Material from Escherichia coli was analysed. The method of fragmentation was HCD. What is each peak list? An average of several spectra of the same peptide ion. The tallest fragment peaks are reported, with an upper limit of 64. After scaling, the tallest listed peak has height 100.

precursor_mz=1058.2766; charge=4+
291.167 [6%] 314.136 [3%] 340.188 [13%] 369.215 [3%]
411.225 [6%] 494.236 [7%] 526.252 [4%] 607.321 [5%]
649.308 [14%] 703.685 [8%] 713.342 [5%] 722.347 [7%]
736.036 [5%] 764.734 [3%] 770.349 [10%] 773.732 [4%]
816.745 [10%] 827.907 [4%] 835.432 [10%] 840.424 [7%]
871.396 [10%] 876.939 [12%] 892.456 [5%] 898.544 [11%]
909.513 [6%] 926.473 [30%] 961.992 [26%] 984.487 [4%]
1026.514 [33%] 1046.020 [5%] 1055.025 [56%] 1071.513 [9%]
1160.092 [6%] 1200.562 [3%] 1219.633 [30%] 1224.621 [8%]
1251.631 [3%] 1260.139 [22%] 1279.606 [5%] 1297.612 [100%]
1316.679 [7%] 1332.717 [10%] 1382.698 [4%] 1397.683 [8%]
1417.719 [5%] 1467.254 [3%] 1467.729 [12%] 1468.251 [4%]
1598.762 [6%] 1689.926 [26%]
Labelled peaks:
291.17  y3
770.35  y7
871.40  y8
984.49  y9
1071.51  y10
1200.56  y11
1297.61  y12
649.31  y12++
1598.76  y15
494.24  b5
607.32  b6
722.35  b7
835.43  b8
892.46  b9
1467.73  b16
876.94  b19++
926.47  b20++
961.99  b21++
1026.51  b22++
1055.03  b23++
703.69  b23+++
736.04  b24+++
1160.09  b25++
773.73  b25+++
1224.62  b26++
816.75  b26+++
1260.14  b27++
840.42  b27+++
1316.68  b28++
1417.72  b30++
1467.25  b31++
1279.61  y12-H2O
1046.02  b23-H2O++
314.14  internal PES
340.19  internal PLE
411.23  internal PLEA
Likeliest peptide: AADHVIDIGPGAGVHGGEVVAEGPLEAIMAVPESLTGQYMSGK
Match probability: 0.99
Calculated monoisotopic mass: 4229.0773 Da
Matched intensity: 80%
Cleavages seen: 24 of 42
Protein's organism: Escherichia coli
Order not shown by the fragments: A1-V5, P10-G16, G17-V19, M29-A30, G37-M40, S41-K43